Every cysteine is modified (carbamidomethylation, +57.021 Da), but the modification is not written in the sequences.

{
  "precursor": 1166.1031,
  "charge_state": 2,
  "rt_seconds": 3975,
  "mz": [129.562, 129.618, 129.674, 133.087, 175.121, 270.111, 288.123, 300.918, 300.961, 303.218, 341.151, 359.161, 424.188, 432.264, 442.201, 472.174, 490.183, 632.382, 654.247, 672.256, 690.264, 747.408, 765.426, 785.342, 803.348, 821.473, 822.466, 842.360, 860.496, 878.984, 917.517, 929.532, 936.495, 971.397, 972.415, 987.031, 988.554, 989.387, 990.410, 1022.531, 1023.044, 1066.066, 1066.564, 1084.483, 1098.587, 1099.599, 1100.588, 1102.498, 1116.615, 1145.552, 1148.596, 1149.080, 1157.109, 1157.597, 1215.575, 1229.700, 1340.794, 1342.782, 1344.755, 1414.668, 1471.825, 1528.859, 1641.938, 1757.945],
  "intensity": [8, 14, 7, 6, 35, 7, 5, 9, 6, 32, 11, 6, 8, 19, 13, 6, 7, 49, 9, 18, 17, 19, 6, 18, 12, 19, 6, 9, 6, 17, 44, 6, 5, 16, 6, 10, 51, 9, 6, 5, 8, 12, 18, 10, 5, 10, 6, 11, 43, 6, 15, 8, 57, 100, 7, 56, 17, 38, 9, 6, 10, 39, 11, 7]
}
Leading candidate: EASATDDLGEILQAGLDSIEKR
How sure: 99%
Modifications: none
Elemental formula: C97H163N27O39
Calculated mass: 2330.1601 Da
Precursor error: +13.5 ppm
Explained intensity: 82%
Bond coverage: 19 of 21
Protein: phosphoenolpyruvate--glycerone phosphotransferase (dhaL, A0AAW9K7H3)
Species: Carnobacterium maltaromaticum
Residues whose order the peaks leave open: E1-A2, S18-I19
What each peak is: y1 175.121, b3-H2O 270.111, b3 288.123, y2 303.218, b4-H2O 341.151, b4 359.161, y3 432.264, b5-H2O 442.201, y5 632.382, b7-H2O 672.256, b7 690.264, y6 747.408, b8-H2O 785.342, b8 803.348, y15++ 821.473, b9-H2O 842.360, y7 860.496, y16++ 878.984, y8 917.517, y17++ 936.495, b10-H2O 971.397, y18++ 987.031, y9 988.554, y19++ 1022.531, y20++ 1066.066, y20++ iso1 1066.564, b11-H2O 1084.483, y10-H2O 1098.587, y10-NH3 1099.599, b11 1102.498, y10 1116.615, prec-H2O++ 1157.109, prec-NH3++ 1157.597, b12 1215.575, y11 1229.700, y12 1342.782, b14 1414.668, y13 1471.825, y14 1528.859, y15 1641.938

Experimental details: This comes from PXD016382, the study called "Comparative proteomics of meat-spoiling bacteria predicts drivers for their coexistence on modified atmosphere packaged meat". Recorded for this sample: material: bacterial cells; medium: meat simulation medium; time: exponential growth phase. The proteins had been digested by trypsin. Spectra were acquired by HCD fragmentation; the instrument was Q Exactive HF-X.